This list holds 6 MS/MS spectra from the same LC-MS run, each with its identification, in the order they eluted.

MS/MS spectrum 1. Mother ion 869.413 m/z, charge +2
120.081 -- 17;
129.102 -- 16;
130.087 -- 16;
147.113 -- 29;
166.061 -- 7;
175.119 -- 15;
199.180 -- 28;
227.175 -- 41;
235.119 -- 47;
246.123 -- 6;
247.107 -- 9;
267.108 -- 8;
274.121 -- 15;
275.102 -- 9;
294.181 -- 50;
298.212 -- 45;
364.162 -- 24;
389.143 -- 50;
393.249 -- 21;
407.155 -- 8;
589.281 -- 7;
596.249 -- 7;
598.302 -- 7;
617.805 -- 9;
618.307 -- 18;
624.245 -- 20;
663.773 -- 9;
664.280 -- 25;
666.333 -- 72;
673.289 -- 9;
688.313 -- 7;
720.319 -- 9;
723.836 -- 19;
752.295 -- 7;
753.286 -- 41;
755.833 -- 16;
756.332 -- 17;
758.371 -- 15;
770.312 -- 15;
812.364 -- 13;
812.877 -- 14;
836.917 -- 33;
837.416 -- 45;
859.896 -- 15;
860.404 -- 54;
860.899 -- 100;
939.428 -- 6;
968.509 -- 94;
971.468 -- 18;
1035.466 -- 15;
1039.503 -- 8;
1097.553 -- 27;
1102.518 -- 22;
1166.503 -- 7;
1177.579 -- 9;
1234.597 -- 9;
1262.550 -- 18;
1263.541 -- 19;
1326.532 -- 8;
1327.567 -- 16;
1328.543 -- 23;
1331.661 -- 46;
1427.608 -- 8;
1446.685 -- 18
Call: QYDPHEPISYDVFK (99%)
Formula: C81H112N18O25 | Theoretical neutral mass: 1736.8046 Da | Precursor neutral mass: 1736.811 Da
Matched peaks:
120.081 -- 17 <Imm-F>;
129.102 -- 16 <y1-H2O>;
130.087 -- 16 <y1-NH3>;
147.113 -- 29 <y1>;
166.061 -- 7 <?>;
175.119 -- 15 <?>;
199.180 -- 28 <?>;
227.175 -- 41 <?>;
235.119 -- 47 <int. PH>;
246.123 -- 6 <?>;
247.107 -- 9 <?>;
267.108 -- 8 <int. HE>;
274.121 -- 15 <b2-H2O>;
275.102 -- 9 <b2-NH3>;
294.181 -- 50 <y2>;
298.212 -- 45 <?>;
364.162 -- 24 <int. PHE>;
389.143 -- 50 <b3-H2O>;
393.249 -- 21 <y3>;
407.155 -- 8 <b3>;
589.281 -- 7 <?>;
596.249 -- 7 <?>;
598.302 -- 7 <?>;
617.805 -- 9 <y10++>;
618.307 -- 18 <?>;
624.245 -- 20 <b5-NH3>;
663.773 -- 9 <?>;
664.280 -- 25 <b11-H2O++>;
666.333 -- 72 <y11++>;
673.289 -- 9 <b11++>;
688.313 -- 7 <?>;
720.319 -- 9 <?>;
723.836 -- 19 <?>;
752.295 -- 7 <b6-H2O>;
753.286 -- 41 <b6-NH3>;
755.833 -- 16 <?>;
756.332 -- 17 <?>;
758.371 -- 15 <y6>;
770.312 -- 15 <b6>;
812.364 -- 13 <?>;
812.877 -- 14 <?>;
836.917 -- 33 <?>;
837.416 -- 45 <?>;
859.896 -- 15 <?>;
860.404 -- 54 <parent-H2O++>;
860.899 -- 100 <parent-NH3++>;
939.428 -- 6 <?>;
968.509 -- 94 <y8>;
971.468 -- 18 <?>;
1035.466 -- 15 <?>;
1039.503 -- 8 <?>;
1097.553 -- 27 <y9>;
1102.518 -- 22 <?>;
1166.503 -- 7 <?>;
1177.579 -- 9 <?>;
1234.597 -- 9 <y10>;
1262.550 -- 18 <?>;
1263.541 -- 19 <?>;
1326.532 -- 8 <?>;
1327.567 -- 16 <b11-H2O>;
1328.543 -- 23 <b11-NH3>;
1331.661 -- 46 <y11>;
1427.608 -- 8 <b12-NH3>;
1446.685 -- 18 <y12>

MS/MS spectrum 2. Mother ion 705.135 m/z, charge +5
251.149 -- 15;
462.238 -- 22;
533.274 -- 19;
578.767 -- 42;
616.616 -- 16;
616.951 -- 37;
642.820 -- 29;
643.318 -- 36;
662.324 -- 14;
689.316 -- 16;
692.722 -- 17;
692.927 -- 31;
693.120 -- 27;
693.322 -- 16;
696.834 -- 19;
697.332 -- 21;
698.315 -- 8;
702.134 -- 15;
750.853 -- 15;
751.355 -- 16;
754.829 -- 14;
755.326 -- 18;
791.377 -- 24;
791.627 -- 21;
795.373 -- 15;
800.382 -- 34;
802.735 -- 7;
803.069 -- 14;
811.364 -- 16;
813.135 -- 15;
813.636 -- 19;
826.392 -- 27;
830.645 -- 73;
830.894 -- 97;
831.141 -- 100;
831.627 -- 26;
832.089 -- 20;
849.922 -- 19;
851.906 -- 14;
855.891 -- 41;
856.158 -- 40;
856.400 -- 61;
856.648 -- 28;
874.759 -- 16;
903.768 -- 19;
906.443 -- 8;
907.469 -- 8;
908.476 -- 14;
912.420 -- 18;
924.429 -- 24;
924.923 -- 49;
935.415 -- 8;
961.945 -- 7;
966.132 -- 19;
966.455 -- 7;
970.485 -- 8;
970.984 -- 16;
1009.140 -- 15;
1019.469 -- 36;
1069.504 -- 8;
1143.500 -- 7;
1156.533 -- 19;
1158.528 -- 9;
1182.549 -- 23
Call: TTASHEWSESSEHLQLVVTDKHDELEAPSMK (90%)
Formula: C150H233N41O55S | Theoretical neutral mass: 3520.6416 Da | Precursor neutral mass: 3520.639 Da
Matched peaks:
251.149 -- 15 <?>;
462.238 -- 22 <y4>;
533.274 -- 19 <y5>;
578.767 -- 42 <y10++>;
616.616 -- 16 <?>;
616.951 -- 37 <?>;
642.820 -- 29 <y11++>;
643.318 -- 36 <y11++ isotope>;
662.324 -- 14 <y6>;
689.316 -- 16 <?>;
692.722 -- 17 <?>;
692.927 -- 31 <?>;
693.120 -- 27 <?>;
693.322 -- 16 <?>;
696.834 -- 19 <?>;
697.332 -- 21 <?>;
698.315 -- 8 <?>;
702.134 -- 15 <?>;
750.853 -- 15 <y13++>;
751.355 -- 16 <y13++ isotope>;
754.829 -- 14 <?>;
755.326 -- 18 <?>;
791.377 -- 24 <y14-H2O++>;
791.627 -- 21 <?>;
795.373 -- 15 <?>;
800.382 -- 34 <y14++>;
802.735 -- 7 <y21+++>;
803.069 -- 14 <y21+++ isotope>;
811.364 -- 16 <?>;
813.135 -- 15 <?>;
813.636 -- 19 <?>;
826.392 -- 27 <?>;
830.645 -- 73 <?>;
830.894 -- 97 <?>;
831.141 -- 100 <?>;
831.627 -- 26 <?>;
832.089 -- 20 <?>;
849.922 -- 19 <y15++>;
851.906 -- 14 <?>;
855.891 -- 41 <?>;
856.158 -- 40 <?>;
856.400 -- 61 <?>;
856.648 -- 28 <?>;
874.759 -- 16 <y23+++>;
903.768 -- 19 <y24+++>;
906.443 -- 8 <?>;
907.469 -- 8 <?>;
908.476 -- 14 <?>;
912.420 -- 18 <b16++>;
924.429 -- 24 <?>;
924.923 -- 49 <?>;
935.415 -- 8 <?>;
961.945 -- 7 <b17++>;
966.132 -- 19 <?>;
966.455 -- 7 <?>;
970.485 -- 8 <y17++>;
970.984 -- 16 <y17++ isotope>;
1009.140 -- 15 <?>;
1019.469 -- 36 <y9>;
1069.504 -- 8 <?>;
1143.500 -- 7 <?>;
1156.533 -- 19 <y10>;
1158.528 -- 9 <?>;
1182.549 -- 23 <?>

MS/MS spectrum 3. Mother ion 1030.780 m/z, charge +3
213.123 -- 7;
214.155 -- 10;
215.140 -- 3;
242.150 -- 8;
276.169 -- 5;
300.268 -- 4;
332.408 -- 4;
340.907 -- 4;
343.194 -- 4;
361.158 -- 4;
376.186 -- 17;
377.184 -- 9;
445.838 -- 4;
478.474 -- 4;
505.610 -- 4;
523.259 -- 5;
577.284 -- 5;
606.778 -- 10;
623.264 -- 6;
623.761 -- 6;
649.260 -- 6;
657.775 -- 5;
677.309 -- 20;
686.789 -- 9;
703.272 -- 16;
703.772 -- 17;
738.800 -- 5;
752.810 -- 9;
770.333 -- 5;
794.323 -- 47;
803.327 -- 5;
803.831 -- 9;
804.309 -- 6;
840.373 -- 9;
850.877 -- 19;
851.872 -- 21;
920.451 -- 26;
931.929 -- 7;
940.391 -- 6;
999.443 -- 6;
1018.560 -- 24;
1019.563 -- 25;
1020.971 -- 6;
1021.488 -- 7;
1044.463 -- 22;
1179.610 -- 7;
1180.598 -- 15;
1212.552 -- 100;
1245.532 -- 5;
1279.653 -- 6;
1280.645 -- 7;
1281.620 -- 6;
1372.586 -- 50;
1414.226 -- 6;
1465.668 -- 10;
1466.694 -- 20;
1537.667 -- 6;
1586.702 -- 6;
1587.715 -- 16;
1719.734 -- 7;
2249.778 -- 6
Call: GFYHHQEMNTC[Carbamidomethyl]VTLC[Carbamidomethyl]PAGFYADESQK (90%)
Formula: C134H192N36O43S3 | Theoretical neutral mass: 3089.3106 Da | Precursor neutral mass: 3089.318 Da
Matched peaks:
213.123 -- 7 <?>;
214.155 -- 10 <?>;
215.140 -- 3 <int. TL>;
242.150 -- 8 <?>;
276.169 -- 5 <?>;
300.268 -- 4 <?>;
332.408 -- 4 <?>;
340.907 -- 4 <?>;
343.194 -- 4 <?>;
361.158 -- 4 <?>;
376.186 -- 17 <?>;
377.184 -- 9 <?>;
445.838 -- 4 <?>;
478.474 -- 4 <?>;
505.610 -- 4 <?>;
523.259 -- 5 <?>;
577.284 -- 5 <?>;
606.778 -- 10 <y11++>;
623.264 -- 6 <b10++>;
623.761 -- 6 <b10++ isotope>;
649.260 -- 6 <?>;
657.775 -- 5 <?>;
677.309 -- 20 <y6>;
686.789 -- 9 <y12++>;
703.272 -- 16 <b11++>;
703.772 -- 17 <b11++ isotope>;
738.800 -- 5 <?>;
752.810 -- 9 <b12++>;
770.333 -- 5 <b6>;
794.323 -- 47 <b13-H2O++>;
803.327 -- 5 <b13++>;
803.831 -- 9 <b13++ isotope>;
804.309 -- 6 <?>;
840.373 -- 9 <y7>;
850.877 -- 19 <b14-H2O++>;
851.872 -- 21 <?>;
920.451 -- 26 <?>;
931.929 -- 7 <?>;
940.391 -- 6 <?>;
999.443 -- 6 <?>;
1018.560 -- 24 <?>;
1019.563 -- 25 <?>;
1020.971 -- 6 <?>;
1021.488 -- 7 <?>;
1044.463 -- 22 <y9>;
1179.610 -- 7 <?>;
1180.598 -- 15 <?>;
1212.552 -- 100 <y11>;
1245.532 -- 5 <b10>;
1279.653 -- 6 <?>;
1280.645 -- 7 <?>;
1281.620 -- 6 <?>;
1372.586 -- 50 <y12>;
1414.226 -- 6 <?>;
1465.668 -- 10 <?>;
1466.694 -- 20 <?>;
1537.667 -- 6 <?>;
1586.702 -- 6 <y14>;
1587.715 -- 16 <?>;
1719.734 -- 7 <?>;
2249.778 -- 6 <?>

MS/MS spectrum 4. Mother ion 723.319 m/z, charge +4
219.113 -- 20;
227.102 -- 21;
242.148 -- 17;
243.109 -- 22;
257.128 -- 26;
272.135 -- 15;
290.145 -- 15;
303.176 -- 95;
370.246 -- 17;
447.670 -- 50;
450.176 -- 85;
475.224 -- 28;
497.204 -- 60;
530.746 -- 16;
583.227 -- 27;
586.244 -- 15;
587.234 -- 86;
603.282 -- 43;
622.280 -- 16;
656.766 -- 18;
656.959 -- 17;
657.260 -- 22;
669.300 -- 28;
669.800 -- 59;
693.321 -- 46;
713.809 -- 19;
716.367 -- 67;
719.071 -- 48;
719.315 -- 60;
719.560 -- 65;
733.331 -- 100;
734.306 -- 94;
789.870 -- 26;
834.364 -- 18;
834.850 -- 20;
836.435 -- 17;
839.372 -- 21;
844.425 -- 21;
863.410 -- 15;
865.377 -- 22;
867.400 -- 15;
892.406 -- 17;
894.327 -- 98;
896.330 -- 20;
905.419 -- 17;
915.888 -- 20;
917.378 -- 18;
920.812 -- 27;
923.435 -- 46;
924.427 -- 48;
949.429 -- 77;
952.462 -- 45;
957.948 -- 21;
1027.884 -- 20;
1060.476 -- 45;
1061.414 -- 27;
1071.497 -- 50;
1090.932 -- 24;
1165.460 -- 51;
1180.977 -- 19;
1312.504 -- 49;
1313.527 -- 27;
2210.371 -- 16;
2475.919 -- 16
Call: KGLAYC[Carbamidomethyl]ETHYNQLFGDVC[Carbamidomethyl]FHC[Carbamidomethyl]N[Deamidated]R (99%)
Formula: C125H180N36O38S3 | Theoretical neutral mass: 2889.2421 Da | Precursor neutral mass: 2889.247 Da
Matched peaks:
219.113 -- 20 <?>;
227.102 -- 21 <?>;
242.148 -- 17 <int. QL>;
243.109 -- 22 <int. NQ>;
257.128 -- 26 <?>;
272.135 -- 15 <y2-H2O>;
290.145 -- 15 <y2>;
303.176 -- 95 <?>;
370.246 -- 17 <b4>;
447.670 -- 50 <y6++>;
450.176 -- 85 <y3>;
475.224 -- 28 <?>;
497.204 -- 60 <y7++>;
530.746 -- 16 <b9++>;
583.227 -- 27 <y9++>;
586.244 -- 15 <?>;
587.234 -- 86 <y4>;
603.282 -- 43 <b10-H2O++>;
622.280 -- 16 <?>;
656.766 -- 18 <y10++>;
656.959 -- 17 <?>;
657.260 -- 22 <?>;
669.300 -- 28 <b11++>;
669.800 -- 59 <?>;
693.321 -- 46 <?>;
713.809 -- 19 <?>;
716.367 -- 67 <?>;
719.071 -- 48 <parent-NH3++++>;
719.315 -- 60 <parent-NH3++++ isotope>;
719.560 -- 65 <parent-NH3++++ 2nd isotope>;
733.331 -- 100 <b12++>;
734.306 -- 94 <y5>;
789.870 -- 26 <b13++>;
834.364 -- 18 <y13++>;
834.850 -- 20 <?>;
836.435 -- 17 <?>;
839.372 -- 21 <?>;
844.425 -- 21 <?>;
863.410 -- 15 <b14++>;
865.377 -- 22 <?>;
867.400 -- 15 <?>;
892.406 -- 17 <?>;
894.327 -- 98 <y6>;
896.330 -- 20 <?>;
905.419 -- 17 <b8-H2O>;
915.888 -- 20 <y14++>;
917.378 -- 18 <?>;
920.812 -- 27 <?>;
923.435 -- 46 <b8>;
924.427 -- 48 <?>;
949.429 -- 77 <b16++>;
952.462 -- 45 <?>;
957.948 -- 21 <?>;
1027.884 -- 20 <?>;
1060.476 -- 45 <b9>;
1061.414 -- 27 <?>;
1071.497 -- 50 <?>;
1090.932 -- 24 <y17-NH3++>;
1165.460 -- 51 <y9>;
1180.977 -- 19 <?>;
1312.504 -- 49 <y10>;
1313.527 -- 27 <?>;
2210.371 -- 16 <?>;
2475.919 -- 16 <?>

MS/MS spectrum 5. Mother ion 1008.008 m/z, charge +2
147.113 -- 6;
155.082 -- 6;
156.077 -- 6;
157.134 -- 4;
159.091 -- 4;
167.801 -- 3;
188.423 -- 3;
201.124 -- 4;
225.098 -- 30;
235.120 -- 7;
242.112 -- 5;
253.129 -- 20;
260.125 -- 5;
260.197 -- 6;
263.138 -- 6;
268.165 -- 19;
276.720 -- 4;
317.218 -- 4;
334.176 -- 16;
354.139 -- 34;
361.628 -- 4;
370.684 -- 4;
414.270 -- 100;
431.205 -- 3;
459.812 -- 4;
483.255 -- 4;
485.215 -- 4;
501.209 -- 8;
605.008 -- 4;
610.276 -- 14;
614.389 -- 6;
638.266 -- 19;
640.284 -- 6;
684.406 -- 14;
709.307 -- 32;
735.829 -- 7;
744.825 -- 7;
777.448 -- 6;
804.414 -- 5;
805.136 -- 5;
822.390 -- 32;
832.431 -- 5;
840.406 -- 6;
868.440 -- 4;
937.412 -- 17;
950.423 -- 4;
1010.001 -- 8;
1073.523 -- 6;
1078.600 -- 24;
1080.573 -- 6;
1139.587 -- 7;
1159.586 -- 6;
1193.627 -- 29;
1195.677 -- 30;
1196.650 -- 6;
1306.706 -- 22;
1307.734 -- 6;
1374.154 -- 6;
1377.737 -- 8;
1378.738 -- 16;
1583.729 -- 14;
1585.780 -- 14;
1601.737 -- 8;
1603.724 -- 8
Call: SHEFHAIN[Deamidated]GMIYSLPGLK (99%)
Formula: C92H139N23O26S | Theoretical neutral mass: 2013.9982 Da | Precursor neutral mass: 2014.001 Da
Matched peaks:
147.113 -- 6 <y1>;
155.082 -- 6 <int. PG>;
156.077 -- 6 <?>;
157.134 -- 4 <?>;
159.091 -- 4 <?>;
167.801 -- 3 <?>;
188.423 -- 3 <?>;
201.124 -- 4 <int. SL>;
225.098 -- 30 <b2>;
235.120 -- 7 <?>;
242.112 -- 5 <?>;
253.129 -- 20 <?>;
260.125 -- 5 <?>;
260.197 -- 6 <y2>;
263.138 -- 6 <?>;
268.165 -- 19 <int. LPG>;
276.720 -- 4 <?>;
317.218 -- 4 <y3>;
334.176 -- 16 <?>;
354.139 -- 34 <b3>;
361.628 -- 4 <?>;
370.684 -- 4 <?>;
414.270 -- 100 <y4>;
431.205 -- 3 <?>;
459.812 -- 4 <?>;
483.255 -- 4 <?>;
485.215 -- 4 <int. EFHA>;
501.209 -- 8 <b4>;
605.008 -- 4 <?>;
610.276 -- 14 <a5>;
614.389 -- 6 <y6>;
638.266 -- 19 <b5>;
640.284 -- 6 <?>;
684.406 -- 14 <?>;
709.307 -- 32 <b6>;
735.829 -- 7 <b13-H2O++>;
744.825 -- 7 <b13++>;
777.448 -- 6 <y7>;
804.414 -- 5 <?>;
805.136 -- 5 <?>;
822.390 -- 32 <b7>;
832.431 -- 5 <?>;
840.406 -- 6 <?>;
868.440 -- 4 <?>;
937.412 -- 17 <b8>;
950.423 -- 4 <?>;
1010.001 -- 8 <?>;
1073.523 -- 6 <?>;
1078.600 -- 24 <y10>;
1080.573 -- 6 <?>;
1139.587 -- 7 <?>;
1159.586 -- 6 <?>;
1193.627 -- 29 <y11>;
1195.677 -- 30 <?>;
1196.650 -- 6 <?>;
1306.706 -- 22 <y12>;
1307.734 -- 6 <?>;
1374.154 -- 6 <?>;
1377.737 -- 8 <y13>;
1378.738 -- 16 <?>;
1583.729 -- 14 <b14-H2O>;
1585.780 -- 14 <?>;
1601.737 -- 8 <b14>;
1603.724 -- 8 <?>

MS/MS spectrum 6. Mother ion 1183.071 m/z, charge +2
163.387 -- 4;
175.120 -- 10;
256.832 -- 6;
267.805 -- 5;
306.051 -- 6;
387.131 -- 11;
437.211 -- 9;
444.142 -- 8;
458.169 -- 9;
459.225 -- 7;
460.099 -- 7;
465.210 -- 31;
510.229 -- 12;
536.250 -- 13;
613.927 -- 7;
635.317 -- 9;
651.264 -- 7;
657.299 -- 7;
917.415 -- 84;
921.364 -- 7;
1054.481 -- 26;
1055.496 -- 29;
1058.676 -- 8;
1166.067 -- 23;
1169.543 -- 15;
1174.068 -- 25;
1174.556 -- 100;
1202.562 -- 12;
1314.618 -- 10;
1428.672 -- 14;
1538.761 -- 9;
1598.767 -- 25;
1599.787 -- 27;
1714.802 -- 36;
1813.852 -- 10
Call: QQGPAAVDAVNIFHPYFYGDR (90%)
Formula: C109H153N29O31 | Theoretical neutral mass: 2364.1287 Da | Precursor neutral mass: 2364.127 Da
Matched peaks:
163.387 -- 4 <?>;
175.120 -- 10 <y1>;
256.832 -- 6 <?>;
267.805 -- 5 <?>;
306.051 -- 6 <?>;
387.131 -- 11 <?>;
437.211 -- 9 <?>;
444.142 -- 8 <?>;
458.169 -- 9 <?>;
459.225 -- 7 <?>;
460.099 -- 7 <?>;
465.210 -- 31 <b5-NH3>;
510.229 -- 12 <y4>;
536.250 -- 13 <b6-NH3>;
613.927 -- 7 <?>;
635.317 -- 9 <b7-NH3>;
651.264 -- 7 <?>;
657.299 -- 7 <y5>;
917.415 -- 84 <y7>;
921.364 -- 7 <?>;
1054.481 -- 26 <y8>;
1055.496 -- 29 <?>;
1058.676 -- 8 <?>;
1166.067 -- 23 <?>;
1169.543 -- 15 <?>;
1174.068 -- 25 <parent-H2O++>;
1174.556 -- 100 <parent-NH3++>;
1202.562 -- 12 <?>;
1314.618 -- 10 <y10>;
1428.672 -- 14 <y11>;
1538.761 -- 9 <?>;
1598.767 -- 25 <y13>;
1599.787 -- 27 <?>;
1714.802 -- 36 <?>;
1813.852 -- 10 <?>

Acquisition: The sample material stems from Homo sapiens. Conditions of this sample: material: peripheral blood mononuclear cell nuclear extract; treatment: none (nuclear proteome); extract: nuclear extract, FASP digest; method: label-free, SAX fractionation; fraction: SAX pH 4. The digestion used trypsin. Fragmentation: HCD.